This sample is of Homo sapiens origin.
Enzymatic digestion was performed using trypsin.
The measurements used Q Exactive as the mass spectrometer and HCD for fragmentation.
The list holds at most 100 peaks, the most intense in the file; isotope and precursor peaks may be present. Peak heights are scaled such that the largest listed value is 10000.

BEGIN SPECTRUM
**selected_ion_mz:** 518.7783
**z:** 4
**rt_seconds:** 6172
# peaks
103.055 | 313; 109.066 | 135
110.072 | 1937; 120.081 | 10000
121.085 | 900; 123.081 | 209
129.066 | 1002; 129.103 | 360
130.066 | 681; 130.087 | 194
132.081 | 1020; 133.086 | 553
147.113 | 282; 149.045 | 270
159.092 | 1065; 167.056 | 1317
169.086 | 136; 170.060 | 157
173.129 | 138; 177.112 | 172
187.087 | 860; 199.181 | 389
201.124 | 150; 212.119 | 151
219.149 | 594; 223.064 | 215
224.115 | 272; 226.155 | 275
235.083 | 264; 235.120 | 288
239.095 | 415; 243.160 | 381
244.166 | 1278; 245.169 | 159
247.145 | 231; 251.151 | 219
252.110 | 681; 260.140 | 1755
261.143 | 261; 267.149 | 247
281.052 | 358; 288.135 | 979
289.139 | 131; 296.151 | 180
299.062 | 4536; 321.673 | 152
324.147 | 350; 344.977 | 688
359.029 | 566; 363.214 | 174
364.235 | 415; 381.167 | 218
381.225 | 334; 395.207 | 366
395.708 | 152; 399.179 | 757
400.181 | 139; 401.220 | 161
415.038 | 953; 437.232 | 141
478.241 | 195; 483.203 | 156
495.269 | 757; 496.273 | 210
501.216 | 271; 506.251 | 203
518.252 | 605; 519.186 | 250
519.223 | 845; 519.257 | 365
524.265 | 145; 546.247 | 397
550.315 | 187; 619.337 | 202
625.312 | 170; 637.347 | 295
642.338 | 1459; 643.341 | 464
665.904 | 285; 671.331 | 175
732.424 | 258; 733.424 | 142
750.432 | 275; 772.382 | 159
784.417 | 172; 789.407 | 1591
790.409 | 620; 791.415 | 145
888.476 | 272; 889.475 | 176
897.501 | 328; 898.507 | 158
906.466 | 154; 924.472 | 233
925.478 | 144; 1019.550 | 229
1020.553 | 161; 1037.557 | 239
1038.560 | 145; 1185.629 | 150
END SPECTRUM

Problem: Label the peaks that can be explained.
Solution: y1 = 147.113, y2 = 244.166, y3 = 381.225, y4 = 495.269, y5 = 642.338, y5^2 = 321.673, y6 = 789.407, y6^2 = 395.207, y7 = 888.476, b2 = 288.135, b3 = 401.220, b7 = 924.472, b8 = 1037.557, y1-18 = 129.103, y1-17 = 130.087, y2-18 = 226.155, y3-18 = 363.214, y4-17 = 478.241, y5-17 = 625.312, y6-17 = 772.382, b7-18 = 906.466, b8-18 = 1019.550, a2 = 260.140, internal-SL-28 = 173.129, internal-SL = 201.124, internal-FV-28 = 219.149, internal-NH-28 = 224.115, internal-HP = 235.120, internal-FV = 247.145, internal-IH = 251.151, internal-NH = 252.110, internal-HW-28 = 296.151, internal-HW = 324.147, internal-LIH = 364.235, internal-FNH = 399.179, internal-IHW = 437.232, internal-IHWS = 524.265, internal-FFNH = 546.247, internal-WLIH = 550.315, H immonium = 110.072, F immonium = 120.081, W immonium = 159.092, F immonium iso1 = 121.085, y2 iso1 = 245.169, a2 iso1 = 261.143, b2 iso1 = 289.139, y6^2 iso1 = 395.708, internal-FNH iso1 = 400.181, y4 iso1 = 496.273, y5 iso1 = 643.341, y6 iso1 = 790.409, y6 iso2 = 791.415, y7 iso1 = 889.475, b7 iso1 = 925.478, b8-18 iso1 = 1020.553, b8 iso1 = 1038.560

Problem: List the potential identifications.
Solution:
  TWLIHWSLFVFFNHPK [almost certain]

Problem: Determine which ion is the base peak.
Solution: m/z: 120.081 | Ion: F immonium | Description: the immonium ion of phenylalanine